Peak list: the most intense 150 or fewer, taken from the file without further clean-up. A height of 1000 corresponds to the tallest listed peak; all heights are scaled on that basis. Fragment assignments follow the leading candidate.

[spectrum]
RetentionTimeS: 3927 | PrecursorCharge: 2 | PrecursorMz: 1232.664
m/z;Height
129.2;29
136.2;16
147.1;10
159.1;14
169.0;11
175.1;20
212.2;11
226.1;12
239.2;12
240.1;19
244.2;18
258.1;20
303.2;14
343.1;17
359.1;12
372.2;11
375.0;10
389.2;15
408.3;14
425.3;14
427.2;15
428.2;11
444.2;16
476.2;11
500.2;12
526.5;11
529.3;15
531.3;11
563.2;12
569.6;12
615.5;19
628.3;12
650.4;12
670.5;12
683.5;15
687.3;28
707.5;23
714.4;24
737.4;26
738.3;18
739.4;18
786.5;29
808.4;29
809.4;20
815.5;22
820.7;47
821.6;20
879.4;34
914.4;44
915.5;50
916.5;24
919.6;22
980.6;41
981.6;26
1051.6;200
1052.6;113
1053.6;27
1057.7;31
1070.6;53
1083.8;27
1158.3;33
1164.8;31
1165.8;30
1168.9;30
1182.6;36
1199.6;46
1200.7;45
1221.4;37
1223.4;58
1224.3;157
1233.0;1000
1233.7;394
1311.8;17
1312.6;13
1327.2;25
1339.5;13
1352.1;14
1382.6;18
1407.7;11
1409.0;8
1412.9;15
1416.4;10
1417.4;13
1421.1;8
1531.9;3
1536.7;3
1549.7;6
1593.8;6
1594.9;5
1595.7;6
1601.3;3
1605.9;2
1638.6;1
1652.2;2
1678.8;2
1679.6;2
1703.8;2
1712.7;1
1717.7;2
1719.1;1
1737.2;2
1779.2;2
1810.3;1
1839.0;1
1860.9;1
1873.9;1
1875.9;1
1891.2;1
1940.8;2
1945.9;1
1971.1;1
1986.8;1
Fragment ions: 175.1 y1 | 359.1 y3 | 714.4 y6 | 815.5 y7 | 1057.7 y9 | 1412.9 y12 | 1549.7 y13 | 1083.8 y18++ | 1168.9 y20++ | 427.2 b4 | 687.3 b6 | 786.5 b7 | 915.5 b8 | 1407.7 b12 | 169.0 b2-NH3 | 670.5 b6-NH3 | 1223.4 p-H2O++ | 916.5 b8 13C
What it could be: {"KGIQFLVEHELLQNTPEEIAR": "confident, 99%"}
Mods: none; Formula: C110H178N30O34; Calculated monoisotopic mass: 2463.3122 Da; Explained intensity: 12%; From protein: Cytohesin-2 (Cyth2, P63034); Precursor neutral mass: 2463.313 Da

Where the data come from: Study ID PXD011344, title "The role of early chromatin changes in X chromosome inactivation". The origin of the sample is Mus musculus. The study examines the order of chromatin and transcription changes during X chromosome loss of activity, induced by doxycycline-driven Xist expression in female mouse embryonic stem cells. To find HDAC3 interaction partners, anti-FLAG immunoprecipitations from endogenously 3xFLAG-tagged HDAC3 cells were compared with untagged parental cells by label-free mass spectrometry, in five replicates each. Protease: trypsin. Acquired on Orbitrap Fusion with HCD. Expect fragment mass errors of up to 0.5 m/z.